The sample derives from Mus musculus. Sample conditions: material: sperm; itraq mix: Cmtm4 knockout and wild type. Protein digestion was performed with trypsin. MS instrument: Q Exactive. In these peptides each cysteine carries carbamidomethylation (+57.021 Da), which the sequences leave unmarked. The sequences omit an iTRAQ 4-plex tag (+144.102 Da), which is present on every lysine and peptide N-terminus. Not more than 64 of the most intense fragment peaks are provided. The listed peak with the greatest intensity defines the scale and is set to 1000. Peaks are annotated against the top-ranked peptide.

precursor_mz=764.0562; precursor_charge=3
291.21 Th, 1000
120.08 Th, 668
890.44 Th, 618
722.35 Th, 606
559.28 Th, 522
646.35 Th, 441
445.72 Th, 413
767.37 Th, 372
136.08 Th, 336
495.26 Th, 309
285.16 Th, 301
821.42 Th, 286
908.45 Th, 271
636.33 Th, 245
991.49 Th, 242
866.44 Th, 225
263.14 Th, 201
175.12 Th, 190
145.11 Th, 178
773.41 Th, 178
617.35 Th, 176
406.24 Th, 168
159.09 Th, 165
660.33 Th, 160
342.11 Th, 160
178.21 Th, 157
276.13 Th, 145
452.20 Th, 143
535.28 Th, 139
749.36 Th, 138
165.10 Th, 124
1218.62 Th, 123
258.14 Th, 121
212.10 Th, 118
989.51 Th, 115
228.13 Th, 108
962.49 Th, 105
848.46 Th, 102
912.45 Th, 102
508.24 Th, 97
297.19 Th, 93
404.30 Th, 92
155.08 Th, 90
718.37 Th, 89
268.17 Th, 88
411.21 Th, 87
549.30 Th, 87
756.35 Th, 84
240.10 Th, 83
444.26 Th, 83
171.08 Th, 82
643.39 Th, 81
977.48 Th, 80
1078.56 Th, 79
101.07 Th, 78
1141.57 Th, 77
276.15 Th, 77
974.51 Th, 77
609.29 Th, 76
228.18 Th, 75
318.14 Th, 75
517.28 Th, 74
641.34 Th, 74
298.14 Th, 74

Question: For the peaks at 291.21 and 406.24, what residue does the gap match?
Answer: Here the gap is 115.03, a match for aspartate (D) with its residue mass of 115.03.

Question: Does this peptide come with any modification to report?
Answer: No, none to report.

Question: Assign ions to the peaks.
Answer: 291.21 [y1]; 406.24 [y2]; 535.28 [y3]; 636.33 [y4]; 767.37 [y5]; 866.44 [y6]; 1141.57 [y8]; 444.26 [b3]; 559.28 [b4]; 722.35 [b5]; 821.42 [b6]; 908.45 [b7]; 1078.56 [b9]; 517.28 [y3-H2O]; 749.36 [y5-H2O]; 977.48 [y7-NH3]; 890.44 [b7-H2O]; 989.51 [b8-H2O]; 228.13 [internal QV]; 258.14 [internal SVA]; 263.14 [internal YV]; 276.13 [internal FQ]; 101.07 [Q immonium]; 120.08 [F immonium]; 136.08 [Y immonium]; 145.11 [intact tag]

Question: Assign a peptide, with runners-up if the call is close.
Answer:
1) VAEDYVSVAAFQVMTEDK | secure

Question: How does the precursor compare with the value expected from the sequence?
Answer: The calculated m/z comes out at 764.0554, for an error of +1.1 ppm.